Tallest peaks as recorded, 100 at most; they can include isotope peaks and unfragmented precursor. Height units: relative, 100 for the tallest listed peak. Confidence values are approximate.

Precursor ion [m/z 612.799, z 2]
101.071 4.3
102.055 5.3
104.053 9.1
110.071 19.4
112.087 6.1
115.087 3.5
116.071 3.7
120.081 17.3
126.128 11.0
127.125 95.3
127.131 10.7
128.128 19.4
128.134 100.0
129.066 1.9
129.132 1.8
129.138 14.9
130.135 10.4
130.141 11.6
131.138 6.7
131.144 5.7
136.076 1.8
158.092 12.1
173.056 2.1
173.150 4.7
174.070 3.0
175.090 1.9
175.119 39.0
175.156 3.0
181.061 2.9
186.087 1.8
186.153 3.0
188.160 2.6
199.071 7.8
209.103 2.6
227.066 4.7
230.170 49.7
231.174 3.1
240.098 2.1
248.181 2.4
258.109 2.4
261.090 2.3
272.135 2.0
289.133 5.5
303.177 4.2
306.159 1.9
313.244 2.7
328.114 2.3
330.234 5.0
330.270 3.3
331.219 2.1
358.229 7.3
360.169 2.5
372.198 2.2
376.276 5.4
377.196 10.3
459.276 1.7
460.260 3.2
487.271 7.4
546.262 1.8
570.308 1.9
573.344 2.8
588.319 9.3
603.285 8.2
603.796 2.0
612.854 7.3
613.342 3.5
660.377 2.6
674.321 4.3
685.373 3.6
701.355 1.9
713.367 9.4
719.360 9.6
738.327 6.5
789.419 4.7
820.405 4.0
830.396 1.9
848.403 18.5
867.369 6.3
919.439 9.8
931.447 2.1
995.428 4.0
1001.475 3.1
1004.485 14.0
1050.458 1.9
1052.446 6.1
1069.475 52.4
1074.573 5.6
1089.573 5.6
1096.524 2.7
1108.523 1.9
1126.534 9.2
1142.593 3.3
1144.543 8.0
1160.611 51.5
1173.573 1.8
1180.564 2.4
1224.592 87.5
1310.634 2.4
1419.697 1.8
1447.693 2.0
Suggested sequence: [TMT6plex]-QETMEAMR
Assignment confidence: 0.99
Modified residues: a TMT 6/10/11-plex tag on the N-terminus | Calculated monoisotopic mass: 1223.5841 Da | Protein match: Myosin-9 (MYH9, P35579) | Protein's organism: Homo sapiens | Neutral mass: 1223.583 Da | Cleavage: one end was not made by the enzyme
Assigned peaks: 101.071 = immonium Q | 102.055 = immonium E | 104.053 = immonium M | 112.087 = immonium R-NH3 | 126.128 = reporter ion | 127.125 = reporter ion | 127.131 = reporter ion | 128.128 = reporter ion | 128.134 = reporter ion | 129.132 = reporter ion | 129.138 = reporter ion | 130.135 = reporter ion | 130.141 = reporter ion | 131.138 = reporter ion | 131.144 = reporter ion | 158.092 = y1-NH3 | 175.119 = y1 | 230.170 = whole tag | 231.174 = whole tag iso1 | 289.133 = y2-NH3 | 306.159 = y2 | 330.234 = a1 | 358.229 = b1 | 360.169 = y3-NH3 | 377.196 = y3 | 459.276 = a2 | 487.271 = b2 | 570.308 = b3-H2O | 588.319 = b3 | 603.796 = prec-H2O²⁺ | 701.355 = b4-H2O | 719.360 = b4 | 738.327 = y6 | 820.405 = a5 | 830.396 = b5-H2O | 848.403 = b5 | 867.369 = y7 | 919.439 = b6 | 1224.592 = prec

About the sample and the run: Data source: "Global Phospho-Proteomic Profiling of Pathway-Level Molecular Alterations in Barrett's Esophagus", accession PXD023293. Material from Homo sapiens was analysed. The sample: material: esophageal biopsy; multiplexed: Barrett's esophagus, paired adjacent normal and non-Barrett's control biopsies. The digestion used trypsin. Acquired on Q Exactive HF-X. The peak lists were processed by MaxQuant, which moves fragments of known charge to their 1+ m/z.